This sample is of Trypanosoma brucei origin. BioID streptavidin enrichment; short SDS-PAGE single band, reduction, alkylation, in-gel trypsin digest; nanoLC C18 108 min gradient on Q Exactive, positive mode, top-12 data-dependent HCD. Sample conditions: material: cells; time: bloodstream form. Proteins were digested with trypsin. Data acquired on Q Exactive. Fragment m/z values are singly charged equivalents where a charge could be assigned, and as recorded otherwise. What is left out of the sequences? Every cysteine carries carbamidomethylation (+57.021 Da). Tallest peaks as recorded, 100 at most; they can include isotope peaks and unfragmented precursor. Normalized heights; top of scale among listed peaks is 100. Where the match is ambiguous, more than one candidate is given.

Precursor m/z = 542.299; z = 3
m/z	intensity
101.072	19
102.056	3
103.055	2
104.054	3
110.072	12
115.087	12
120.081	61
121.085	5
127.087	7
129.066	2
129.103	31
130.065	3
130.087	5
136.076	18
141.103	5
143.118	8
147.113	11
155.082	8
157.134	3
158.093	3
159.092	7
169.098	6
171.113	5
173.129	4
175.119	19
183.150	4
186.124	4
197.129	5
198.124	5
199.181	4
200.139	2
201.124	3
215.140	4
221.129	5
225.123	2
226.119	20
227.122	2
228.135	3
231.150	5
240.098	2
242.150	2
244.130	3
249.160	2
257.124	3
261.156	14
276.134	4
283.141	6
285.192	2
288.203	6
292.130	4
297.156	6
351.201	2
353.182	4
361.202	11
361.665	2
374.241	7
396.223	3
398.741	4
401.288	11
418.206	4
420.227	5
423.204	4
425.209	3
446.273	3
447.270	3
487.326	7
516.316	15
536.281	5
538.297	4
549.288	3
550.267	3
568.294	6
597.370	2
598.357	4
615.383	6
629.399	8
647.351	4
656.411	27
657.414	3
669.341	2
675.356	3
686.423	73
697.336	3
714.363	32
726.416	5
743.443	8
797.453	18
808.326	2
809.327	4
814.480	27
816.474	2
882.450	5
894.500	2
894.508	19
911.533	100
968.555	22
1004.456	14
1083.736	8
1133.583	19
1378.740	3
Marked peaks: 147.11: y1; 261.16: y2; 374.24: y3; 487.33: y4; 615.38: y5; 743.44: y6; 814.48: y7; 911.53: y8; 420.23: b3; 714.36: b5; 882.45: b7; 129.10: y1-18; 130.09: y1-17; 244.13: y2-17; 598.36: y5-17; 726.42: y6-17; 797.45: y7-17; 894.51: y8-17; 549.29: b4-18; 550.27: b4-17; 697.34: b5-17; 297.16: internal PAQ; 423.20: internal QFF; 538.30: internal PAQQL; 101.07: imm. Q; 120.08: imm. F; 136.08: imm. Y; 121.09: imm. F M+1
Match: KYQFFPAQQLLNK [0.99]
Modifications: none
Theoretical neutral mass: 1623.8773 Da
Measured neutral mass: 1623.875 Da